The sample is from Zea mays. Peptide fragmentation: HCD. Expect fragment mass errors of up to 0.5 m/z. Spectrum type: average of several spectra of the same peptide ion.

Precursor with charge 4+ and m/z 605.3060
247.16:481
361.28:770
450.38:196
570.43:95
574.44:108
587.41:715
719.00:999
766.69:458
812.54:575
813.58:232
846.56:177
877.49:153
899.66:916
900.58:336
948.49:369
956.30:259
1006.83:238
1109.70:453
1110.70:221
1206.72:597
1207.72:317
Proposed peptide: YTAATLEHGMHPPISPKPEWR - 0.99
Explained intensity: 87%; Stretches of unproven order: Y1-T2, T5-H8, G9-H11, P13-I14, P16-K17, P18-E19, W20-R21
Ions assigned: 247.16 is b(2)-H2O+ | 361.28 is y(2)+ | 450.38 is y(7)++ | 570.43 is y(4)-NH3+ | 587.41 is y(4)+ | 719.00 is y(19)+++ | 766.69 is y(13)++ | 812.54 is y(6)+ | 813.58 is y(6)+ iso1 | 899.66 is y(15)++ or y(7)+ | 956.30 is y(16)++ or b(18)-H2O++ | 1006.83 is y(17)++ | 1109.70 is y(9)+ | 1110.70 is y(9)+ iso1 | 1206.72 is y(10)+ | 1207.72 is y(10)+ iso1